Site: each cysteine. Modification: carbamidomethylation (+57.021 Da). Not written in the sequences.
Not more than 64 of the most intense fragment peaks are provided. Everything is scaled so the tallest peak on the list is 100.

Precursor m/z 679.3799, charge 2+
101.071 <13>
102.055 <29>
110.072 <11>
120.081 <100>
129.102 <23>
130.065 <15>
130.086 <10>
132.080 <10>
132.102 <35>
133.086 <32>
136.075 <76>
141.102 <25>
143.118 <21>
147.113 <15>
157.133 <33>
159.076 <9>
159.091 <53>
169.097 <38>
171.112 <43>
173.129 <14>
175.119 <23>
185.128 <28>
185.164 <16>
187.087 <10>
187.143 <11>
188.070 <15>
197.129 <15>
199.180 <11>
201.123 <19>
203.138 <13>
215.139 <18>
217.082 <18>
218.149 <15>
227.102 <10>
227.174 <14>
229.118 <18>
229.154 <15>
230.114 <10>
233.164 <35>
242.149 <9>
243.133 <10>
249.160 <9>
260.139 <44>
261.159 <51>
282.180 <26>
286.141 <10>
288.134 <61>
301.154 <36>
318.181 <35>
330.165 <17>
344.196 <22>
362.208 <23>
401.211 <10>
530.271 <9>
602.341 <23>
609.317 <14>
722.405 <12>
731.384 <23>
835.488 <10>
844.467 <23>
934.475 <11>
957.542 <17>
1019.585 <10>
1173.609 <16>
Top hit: LASELLEWIQR
Assignment confidence: very strong, 99%
Modifications: none
Calculated mass: 1356.7402 Da
Explained intensity: 18%
Protein match: Actinin alpha 3a (actn3a, Q7SYD3)
Location: 291-301
Protein's organism: Danio rerio
Fragment assignments:
101.071	imm(Q)
102.055	imm(E)
157.133	a2
159.091	imm(W)
175.119	y1
185.128	b2
602.341	y4
731.384	y5
844.467	y6
957.542	y7

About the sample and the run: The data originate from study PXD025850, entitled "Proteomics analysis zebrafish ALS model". Organism of origin: Danio rerio. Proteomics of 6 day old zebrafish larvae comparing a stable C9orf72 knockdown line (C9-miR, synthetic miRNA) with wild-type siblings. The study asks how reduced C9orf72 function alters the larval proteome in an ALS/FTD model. Experimental condition: material: whole larvae; time: 6 days post fertilization. Digestion protease: trypsin. Measurements were performed with Q Exactive as the instrument.